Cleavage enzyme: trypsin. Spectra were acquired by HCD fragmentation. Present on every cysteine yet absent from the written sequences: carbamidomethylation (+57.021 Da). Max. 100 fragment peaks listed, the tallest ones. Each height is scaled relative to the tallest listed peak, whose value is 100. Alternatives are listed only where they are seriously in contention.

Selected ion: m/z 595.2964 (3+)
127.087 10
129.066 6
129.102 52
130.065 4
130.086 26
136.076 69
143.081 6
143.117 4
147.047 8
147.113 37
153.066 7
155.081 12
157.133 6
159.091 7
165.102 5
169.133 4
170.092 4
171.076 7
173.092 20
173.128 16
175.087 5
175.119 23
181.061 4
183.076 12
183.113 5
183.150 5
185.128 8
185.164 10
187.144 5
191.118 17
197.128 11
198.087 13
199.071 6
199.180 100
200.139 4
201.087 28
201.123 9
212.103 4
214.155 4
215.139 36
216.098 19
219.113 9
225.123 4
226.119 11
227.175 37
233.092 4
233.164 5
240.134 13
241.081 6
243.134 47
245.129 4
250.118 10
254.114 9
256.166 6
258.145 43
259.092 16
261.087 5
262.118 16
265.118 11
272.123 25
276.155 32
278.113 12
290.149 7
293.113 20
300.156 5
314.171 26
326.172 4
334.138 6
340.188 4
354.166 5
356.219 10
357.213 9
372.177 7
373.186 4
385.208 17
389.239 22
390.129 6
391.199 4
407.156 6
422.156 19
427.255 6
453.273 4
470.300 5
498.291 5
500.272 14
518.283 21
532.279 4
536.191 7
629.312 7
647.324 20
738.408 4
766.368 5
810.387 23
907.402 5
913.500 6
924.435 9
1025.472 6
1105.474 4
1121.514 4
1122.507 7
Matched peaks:
147.113 y_1 +K
276.155 y_2 +E
389.239 y_3 +I
518.283 y_4 +E
647.324 y_5 +E
810.387 y_6 +Y
924.435 y_7 +N
1025.472 y_8 +T
227.175 b_2 +IL
356.219 b_3 +E
427.255 b_4 +A
498.291 b_5 +A
129.102 y_1-H2O
130.086 y_1-NH3
258.145 y_2-H2O
500.272 y_4-H2O
629.312 y_5-H2O
907.402 y_7-NH3
1121.514 y_9-H2O
199.180 a_2
470.300 a_5
254.114 internal EAA-H2O
272.123 internal EAA
290.149 internal AAF
314.171 internal LEA
354.166 internal EEI-H2O
372.177 internal EEI
385.208 internal LEAA
407.156 internal NYE
422.156 internal YEE
136.076 imm. Y
Best hit: ILEAAFNTNYEEIEK (firm)
Mods: none | Formula: C80H122N18O28 | Calculated monoisotopic mass: 1782.8676 Da | Mass error: -0.1 ppm | Intensity explained: 51% | Measured neutral mass: 1782.867 Da | Stretches of unproven order: F6-N7